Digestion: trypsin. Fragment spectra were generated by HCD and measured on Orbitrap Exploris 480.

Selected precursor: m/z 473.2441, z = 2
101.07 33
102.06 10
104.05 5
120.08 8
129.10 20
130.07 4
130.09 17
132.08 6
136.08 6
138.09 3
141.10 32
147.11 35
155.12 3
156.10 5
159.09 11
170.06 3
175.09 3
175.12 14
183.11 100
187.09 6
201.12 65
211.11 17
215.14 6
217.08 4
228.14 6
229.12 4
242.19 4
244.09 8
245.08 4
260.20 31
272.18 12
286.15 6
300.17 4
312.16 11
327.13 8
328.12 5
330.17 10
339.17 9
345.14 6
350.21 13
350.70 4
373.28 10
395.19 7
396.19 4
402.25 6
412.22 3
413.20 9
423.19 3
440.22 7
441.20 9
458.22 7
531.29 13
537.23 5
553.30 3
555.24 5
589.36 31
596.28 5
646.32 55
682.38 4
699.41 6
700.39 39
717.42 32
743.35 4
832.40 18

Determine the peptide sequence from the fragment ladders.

Precursor (2+) at m/z 473.2441: neutral mass 944.474 Da.

Reading from the C-terminal end, the y series starts at water plus a proton (19.018):
y1 175.12: +156.10 = R
y3 402.25: +227.13 = a gap that may be A + R, or L/I + N, or Q + V (this step gives no order)
y4 531.29: +129.04 = E
y5 646.32: +115.03 = D
y6 832.40: +186.08 = W
The gap from the last y ion to the whole peptide (MH+) is 113.08, which corresponds to L/I

Partial sequence: LWDE{227.13}R. L stands for leucine or isoleucine, which have the same mass.

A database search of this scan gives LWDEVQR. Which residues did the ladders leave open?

227.13: VQ, 227.127 by calculation
The peptide's calculated mass is 944.472 Da.

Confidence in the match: 0.99
Assigned peaks:
- y1 +R, 175.12
- y3 +VQ, 402.25
- y4 +E, 531.29
- y5 +D, 646.32
- y6 +W, 832.40
- b2 +LW, 300.17
- y2-NH3, 286.15
- a2, 272.18
- imm. Q, 101.07
- imm. E, 102.06
- imm. W, 159.09